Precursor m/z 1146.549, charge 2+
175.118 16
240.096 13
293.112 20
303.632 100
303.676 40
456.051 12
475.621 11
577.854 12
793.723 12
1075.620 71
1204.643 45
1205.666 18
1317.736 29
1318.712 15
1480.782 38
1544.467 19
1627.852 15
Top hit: YEEENFYLEPYLK[Carboxymethyl]EVIR
Probability correct: 0.35
Not ruled out: something unlisted 0.65
Peak identities: {"175.118": "y1", "293.112": "b2", "1075.620": "y8", "1204.643": "y9", "1317.736": "y10", "1480.782": "y11", "1627.852": "y12"}

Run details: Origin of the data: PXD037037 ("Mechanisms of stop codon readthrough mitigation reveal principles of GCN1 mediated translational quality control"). Organisms in this study: Caenorhabditis elegans and Homo sapiens. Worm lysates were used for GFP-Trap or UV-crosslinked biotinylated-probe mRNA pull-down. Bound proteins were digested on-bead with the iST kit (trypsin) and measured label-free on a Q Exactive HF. The digest was prepared with trypsin. Instrument: Q Exactive HF (fragmentation by HCD).